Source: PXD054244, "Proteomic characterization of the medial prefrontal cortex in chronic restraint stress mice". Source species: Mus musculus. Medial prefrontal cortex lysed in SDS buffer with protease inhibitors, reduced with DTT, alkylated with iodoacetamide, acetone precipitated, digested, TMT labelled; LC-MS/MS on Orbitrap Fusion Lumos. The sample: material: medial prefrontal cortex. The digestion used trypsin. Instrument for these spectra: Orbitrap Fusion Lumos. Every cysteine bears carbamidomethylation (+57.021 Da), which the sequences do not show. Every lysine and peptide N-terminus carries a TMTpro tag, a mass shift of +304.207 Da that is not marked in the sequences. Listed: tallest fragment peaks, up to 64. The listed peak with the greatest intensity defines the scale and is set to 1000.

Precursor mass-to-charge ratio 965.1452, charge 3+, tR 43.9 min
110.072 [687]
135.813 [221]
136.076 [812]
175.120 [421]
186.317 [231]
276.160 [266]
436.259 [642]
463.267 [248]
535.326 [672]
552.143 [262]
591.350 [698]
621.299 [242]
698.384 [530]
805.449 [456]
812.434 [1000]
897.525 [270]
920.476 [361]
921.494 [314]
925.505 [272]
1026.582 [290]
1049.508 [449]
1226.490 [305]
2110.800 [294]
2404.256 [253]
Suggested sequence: MVYNLTYNTMATHEDVDTTTLR - confident, 99%
Formula: C118[13C]7H198N30[15N]2O42S2 | Monoisotopic mass: 2892.3958 Da | Error: +6.2 ppm | Bonds covered: 11 of 21 | Protein's organism: Mus musculus | Neutral mass: 2892.414 Da
Identified fragments:
812.434  b4
136.076  immonium Y
591.350  y5
110.072  immonium H
535.326  b2
436.259  b1
698.384  b3
805.449  y7
1049.508  y9
175.120  y1
920.476  y8
1026.582  b6
925.505  b5
897.525  a5